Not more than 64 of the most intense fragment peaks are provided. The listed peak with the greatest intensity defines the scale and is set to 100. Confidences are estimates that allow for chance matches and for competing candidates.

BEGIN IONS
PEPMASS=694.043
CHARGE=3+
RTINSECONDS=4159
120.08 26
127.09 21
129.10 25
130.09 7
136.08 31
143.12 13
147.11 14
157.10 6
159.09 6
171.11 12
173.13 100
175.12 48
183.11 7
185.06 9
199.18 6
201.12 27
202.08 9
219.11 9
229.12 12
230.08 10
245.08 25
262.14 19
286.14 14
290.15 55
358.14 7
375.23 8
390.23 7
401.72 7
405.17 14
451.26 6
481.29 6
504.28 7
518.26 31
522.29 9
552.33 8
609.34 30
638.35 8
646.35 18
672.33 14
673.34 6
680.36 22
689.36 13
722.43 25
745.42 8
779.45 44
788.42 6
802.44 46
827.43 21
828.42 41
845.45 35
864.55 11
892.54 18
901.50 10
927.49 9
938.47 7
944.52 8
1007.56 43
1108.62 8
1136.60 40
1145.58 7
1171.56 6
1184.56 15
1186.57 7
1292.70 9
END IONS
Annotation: 129.10 VG-CO internal, 143.12 GL-CO internal, 157.10 VG internal, 171.11 GL internal, 175.12 y1, 201.12 LD-CO internal, 229.12 LD internal, 245.08 DE internal, 286.14 GLD internal, 290.15 y2, 390.23 b8++, 405.17 y3, 481.29 b4, 504.28 b10++, 518.26 y4, 552.33 b5, 672.33 y5-NH3, 689.36 y5, 722.43 b7, 779.45 b8, 788.42 y6, 827.43 y7-H2O, 828.42 y7-NH3, 845.45 y7, 864.55 a9, 892.54 b9, 927.49 y8-NH3, 944.52 y8, 1007.56 b10, 1136.60 b11, 1171.56 y10-NH3, 1292.70 b13
Proposed sequence: RPNIAGLGLDEVGVK(+43.01)LDDR
Certainty: probable
Mods: carbamylation on K15
Formula: C88H150N28O30
Monoisotopic mass: 2079.1073 Da
Matched intensity: 57%
Backbone bonds with an ion: 14 of 18
Species: Salpingoeca rosetta
Measured neutral mass: 2079.107 Da

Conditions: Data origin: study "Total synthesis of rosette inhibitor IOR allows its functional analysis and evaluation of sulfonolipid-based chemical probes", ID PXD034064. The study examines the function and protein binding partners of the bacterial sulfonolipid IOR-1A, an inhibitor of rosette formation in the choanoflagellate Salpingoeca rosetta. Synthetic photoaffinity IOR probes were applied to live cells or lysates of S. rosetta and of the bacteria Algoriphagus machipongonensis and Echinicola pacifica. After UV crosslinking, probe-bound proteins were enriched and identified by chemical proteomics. The peptides result from digestion with trypsin.